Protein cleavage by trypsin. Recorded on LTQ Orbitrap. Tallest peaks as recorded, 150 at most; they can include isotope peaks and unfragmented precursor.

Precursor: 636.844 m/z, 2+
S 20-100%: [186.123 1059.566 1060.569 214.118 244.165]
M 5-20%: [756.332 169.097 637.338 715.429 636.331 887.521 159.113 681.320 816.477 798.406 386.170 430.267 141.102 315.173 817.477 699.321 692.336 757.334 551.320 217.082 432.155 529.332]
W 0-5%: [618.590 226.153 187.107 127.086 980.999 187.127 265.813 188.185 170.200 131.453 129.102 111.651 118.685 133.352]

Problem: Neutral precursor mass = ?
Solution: 1271.673 Da, from (m/z − 1.00728) × 2.

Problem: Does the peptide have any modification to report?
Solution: No, none.

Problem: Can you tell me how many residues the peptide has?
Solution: Its length is 13 residues.

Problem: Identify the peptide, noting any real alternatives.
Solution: NVGDATSVVSVPK [firm, 99%]

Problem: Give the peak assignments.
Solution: y1-H2O at 129.102, internal SV-CO at 159.113, internal SV-H2O at 169.097, a2 at 186.123, internal SV at 187.107, a2 isotope at 187.127, b2 at 214.118, y2-H2O at 226.153, y2 at 244.165, b4 at 386.170, y4 at 430.267, y5 at 529.332, y7 at 715.429, y8 at 816.477, y8 isotope at 817.477, y9 at 887.521, y11 at 1059.566, y11 isotope at 1060.569